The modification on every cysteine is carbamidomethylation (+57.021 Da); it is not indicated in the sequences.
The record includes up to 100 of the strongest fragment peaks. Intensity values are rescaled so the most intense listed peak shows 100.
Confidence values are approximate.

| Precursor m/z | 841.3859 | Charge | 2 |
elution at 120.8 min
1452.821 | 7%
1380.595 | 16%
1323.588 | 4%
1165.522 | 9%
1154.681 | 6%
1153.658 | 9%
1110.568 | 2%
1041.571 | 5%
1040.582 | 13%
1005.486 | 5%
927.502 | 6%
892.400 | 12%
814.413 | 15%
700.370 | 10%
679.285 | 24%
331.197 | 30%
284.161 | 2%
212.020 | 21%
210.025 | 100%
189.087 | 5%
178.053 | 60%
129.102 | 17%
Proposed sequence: STLGGTCLNVGCMPSK
Confidence: 99%
Cleavages seen: 8 of 15
Residues whose order the peaks leave open: S1-T2, G5-T6, N9-V10, G11-M13, P14-K16
Ion assignments:
- y1-H2O, 129.102
- b2, 189.087
- b3-H2O, 284.161
- y3, 331.197
- y6, 679.285
- y8, 892.400
- y9, 1005.486
- y10, 1165.522
- y12, 1323.588
- y13, 1380.595

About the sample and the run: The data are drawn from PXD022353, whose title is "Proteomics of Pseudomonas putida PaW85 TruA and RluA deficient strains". The sample was obtained from Pseudomonas putida KT2440. Recorded for this sample: strain: PaW85 (KT2440 isogenic); material: whole cells; genotype: truA deletion; medium: M9 glucose + casamino acids; time: mid-log phase. Protein digestion was performed with trypsin. The experiment used LTQ Orbitrap XL as its mass spectrometer.